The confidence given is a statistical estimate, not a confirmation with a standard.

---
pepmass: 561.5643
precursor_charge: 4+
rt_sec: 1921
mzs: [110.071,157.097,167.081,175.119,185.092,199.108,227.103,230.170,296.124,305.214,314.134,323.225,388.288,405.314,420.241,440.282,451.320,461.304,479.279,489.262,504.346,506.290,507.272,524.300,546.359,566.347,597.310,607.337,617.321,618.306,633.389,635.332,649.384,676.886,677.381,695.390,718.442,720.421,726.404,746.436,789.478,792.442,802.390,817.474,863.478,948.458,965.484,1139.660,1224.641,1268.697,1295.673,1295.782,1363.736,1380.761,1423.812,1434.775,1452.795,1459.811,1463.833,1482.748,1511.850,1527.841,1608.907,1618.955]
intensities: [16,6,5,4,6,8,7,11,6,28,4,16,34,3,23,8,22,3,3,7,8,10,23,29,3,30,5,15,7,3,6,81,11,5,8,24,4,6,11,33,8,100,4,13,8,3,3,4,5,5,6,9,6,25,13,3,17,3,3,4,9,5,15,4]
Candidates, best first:
1) [TMTpro]-DSQPSEK[TMTpro]APEDK[TMTpro], 0.99
Formula: C78[13C]21H162N18[15N]6O33
Mass error: +0.8 ppm
Matched intensity: 72%
Bond coverage: 10 of 11
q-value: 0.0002
Observed mass: 2242.228 Da
Stretches of unproven order: S5-E6
Fragment assignments: [(451.320, "y1"), (566.347, "y2"), (695.390, "y3"), (792.442, "y4"), (863.478, "y5"), (1295.782, "y6"), (1511.850, "y8"), (1608.907, "y9"), (420.241, "b1"), (507.272, "b2"), (635.332, "b3"), (948.458, "b6"), (1380.761, "b7"), (726.404, "b8^2"), (677.381, "y3-H2O"), (489.262, "b2-H2O"), (617.321, "b3-H2O"), (618.306, "b3-NH3"), (802.390, "b5-NH3"), (1363.736, "b7-NH3"), (1434.775, "b8-NH3"), (479.279, "a2"), (607.337, "a3"), (157.097, "int(PS-CO)"), (167.081, "int(PS-H2O)"), (185.092, "int(PS)"), (199.108, "int(PE-CO)"), (227.103, "int(PE)"), (296.124, "int(PSE-H2O)"), (314.134, "int(PSE)"), (504.346, "int(K[TMTpro]A)"), (633.389, "int(EK[TMTpro]A)"), (649.384, "int(SEK[TMTpro])"), (720.421, "int(SEK[TMTpro]A)"), (746.436, "int(PSEK[TMTpro])"), (817.474, "int(PSEK[TMTpro]A)"), (305.214, "cleaved tag")]

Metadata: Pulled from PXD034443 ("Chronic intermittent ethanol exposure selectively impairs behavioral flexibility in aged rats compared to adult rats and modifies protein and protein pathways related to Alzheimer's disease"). The sample derives from Rattus norvegicus. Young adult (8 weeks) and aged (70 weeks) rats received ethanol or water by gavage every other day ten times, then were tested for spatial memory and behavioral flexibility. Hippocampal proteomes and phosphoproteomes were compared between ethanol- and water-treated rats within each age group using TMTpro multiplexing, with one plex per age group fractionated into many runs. Sample conditions: material: hippocampus; time: young adult (8 weeks old at start); tmt mix: ethanol gavage and water gavage rats; fraction: 17. Digestion protease: trypsin. MS instrument: Q Exactive HF.